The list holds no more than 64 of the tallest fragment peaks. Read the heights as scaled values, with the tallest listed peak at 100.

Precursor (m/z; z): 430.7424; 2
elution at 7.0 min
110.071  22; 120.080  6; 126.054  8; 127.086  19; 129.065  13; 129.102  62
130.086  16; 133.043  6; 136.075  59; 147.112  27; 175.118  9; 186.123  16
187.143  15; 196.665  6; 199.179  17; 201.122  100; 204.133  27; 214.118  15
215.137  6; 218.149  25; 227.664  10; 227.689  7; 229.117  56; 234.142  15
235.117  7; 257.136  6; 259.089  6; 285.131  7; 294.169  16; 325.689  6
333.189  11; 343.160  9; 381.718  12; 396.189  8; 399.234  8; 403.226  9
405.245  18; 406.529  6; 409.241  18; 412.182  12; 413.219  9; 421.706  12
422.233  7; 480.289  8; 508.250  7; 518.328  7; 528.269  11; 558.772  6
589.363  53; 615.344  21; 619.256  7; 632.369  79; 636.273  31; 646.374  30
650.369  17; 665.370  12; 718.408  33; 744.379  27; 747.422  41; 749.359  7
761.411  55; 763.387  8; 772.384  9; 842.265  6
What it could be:
- VENLK[+43.0058]SK 90%
PTMs: carbamylation on K5
Calculated mass: 859.4763 Da
Bonds covered: 6 of 6
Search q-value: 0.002
Protein's organism: Homo sapiens
Measured neutral mass: 859.470 Da
Stretches of unproven order: none
Ion assignments: 201.122 (a2), 632.369 (y5), 129.102 (y1-H2O), 229.117 (b2), 761.411 (y6), 147.112 (y1), 744.379 (y6-NH3), 615.344 (y5-NH3), 405.245 (y3), 130.086 (y1-NH3), 234.142 (y2), 343.160 (b3), 399.234 (int NLK[+43.0058]), 422.233 (precursor-NH3 2+), 518.328 (y4)

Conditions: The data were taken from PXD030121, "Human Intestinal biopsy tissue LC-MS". The sample is from Homo sapiens. Cleavage enzyme: trypsin. These are HCD spectra acquired on Orbitrap Exploris 480.